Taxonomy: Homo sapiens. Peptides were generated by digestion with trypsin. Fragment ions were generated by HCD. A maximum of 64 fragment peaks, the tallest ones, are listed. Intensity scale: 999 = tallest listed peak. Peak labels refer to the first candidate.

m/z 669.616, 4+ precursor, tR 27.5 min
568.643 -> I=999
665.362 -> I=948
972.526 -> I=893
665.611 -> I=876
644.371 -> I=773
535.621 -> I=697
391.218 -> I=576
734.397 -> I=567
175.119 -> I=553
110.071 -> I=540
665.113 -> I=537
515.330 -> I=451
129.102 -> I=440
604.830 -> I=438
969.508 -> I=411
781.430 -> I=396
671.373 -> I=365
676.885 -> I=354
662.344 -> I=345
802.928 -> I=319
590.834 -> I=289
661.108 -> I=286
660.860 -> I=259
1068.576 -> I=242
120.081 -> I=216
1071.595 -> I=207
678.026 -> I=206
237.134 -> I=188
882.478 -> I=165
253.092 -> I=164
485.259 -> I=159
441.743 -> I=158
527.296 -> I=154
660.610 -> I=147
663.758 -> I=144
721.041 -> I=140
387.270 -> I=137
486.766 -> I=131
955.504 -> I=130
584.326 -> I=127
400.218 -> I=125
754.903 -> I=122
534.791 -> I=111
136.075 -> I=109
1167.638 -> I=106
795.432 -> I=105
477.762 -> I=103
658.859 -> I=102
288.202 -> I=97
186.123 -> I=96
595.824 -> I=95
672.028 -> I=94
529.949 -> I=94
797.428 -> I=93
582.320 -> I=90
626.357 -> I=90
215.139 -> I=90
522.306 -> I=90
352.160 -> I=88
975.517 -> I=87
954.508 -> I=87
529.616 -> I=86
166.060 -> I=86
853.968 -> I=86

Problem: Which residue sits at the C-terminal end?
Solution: Arginine, written R.

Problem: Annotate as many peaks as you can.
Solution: imm H = 110.071, y1 = 175.119, int. GK = 186.123, int. VH = 237.134, int. HD = 253.092, y2 = 288.202, int. DVH = 352.160, y3 = 387.270, y6(2+) = 391.218, int. DGKV = 400.218, y7(2+) = 441.743, b8-H2O(2+) = 477.762, y8(2+) = 485.259, b8(2+) = 486.766, y4 = 515.330, b9-H2O(2+) = 527.296, y9(2+) = 534.791, y14(3+) = 535.621, y15(3+) = 568.643, y10(2+) = 584.326, b10-H2O(2+) = 595.824, b10(2+) = 604.830, y5-H2O = 626.357, y5 = 644.371, b11(2+) = 662.344, p-H2O(4+) = 665.113, p-NH3(4+) = 665.362, p-NH3(4+) isotope = 665.611, y12(2+) = 676.885, b18(3+) = 678.026, b19(3+) = 721.041, y13(2+) = 734.397, b13(2+) = 754.903, y6 = 781.430, b14-H2O(2+) = 795.432, y14(2+) = 802.928, b15(2+) = 853.968, y7 = 882.478, b8-H2O = 954.508, b8-NH3 = 955.504, y8 = 969.508, b8 = 972.526, y9 = 1068.576, b9 = 1071.595, y10 = 1167.638

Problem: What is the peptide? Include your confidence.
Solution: QIRTKVMDVHDGKVVSTHEQVLR
Chance of being right: 99%

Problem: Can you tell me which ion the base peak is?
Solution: The signal at m/z 568.643 corresponds to y15(3+), namely the last 15 residues (VHDGKVVSTHEQVLR), charge 3+.

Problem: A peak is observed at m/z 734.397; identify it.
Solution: Peak at m/z 734.397, assigned y13(2+): the last 13 residues (DGKVVSTHEQVLR), charge 2+.